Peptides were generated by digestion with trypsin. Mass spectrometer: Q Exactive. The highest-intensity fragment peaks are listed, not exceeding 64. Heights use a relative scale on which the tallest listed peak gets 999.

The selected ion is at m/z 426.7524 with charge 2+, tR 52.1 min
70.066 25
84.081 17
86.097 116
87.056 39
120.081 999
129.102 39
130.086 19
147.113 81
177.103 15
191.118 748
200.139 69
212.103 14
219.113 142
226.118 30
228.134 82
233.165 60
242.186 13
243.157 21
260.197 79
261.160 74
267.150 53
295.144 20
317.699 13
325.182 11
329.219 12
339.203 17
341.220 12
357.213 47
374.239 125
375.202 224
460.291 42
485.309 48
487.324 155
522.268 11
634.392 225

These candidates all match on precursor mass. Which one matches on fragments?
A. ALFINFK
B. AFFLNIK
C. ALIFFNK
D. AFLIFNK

B, which is AFFLNIK.

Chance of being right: 99%
Peaks accounted for:
ion	m/z
immonium K-17	84.081
immonium L/I	86.097
immonium N	87.056
immonium F	120.081
y1-18	129.102
y1-17	130.086
y1	147.113
a2	191.118
internal LN-28	200.139
b2	219.113
internal LN	228.134
internal FL-28	233.165
y2-18	242.186
y2	260.197
internal FL	261.160
internal FF-28	267.150
internal FF	295.144
y5^2+	317.699
internal LNI	341.220
y3-17	357.213
y3	374.239
internal FLN	375.202
y4	487.324
internal FFLN	522.268
y5	634.392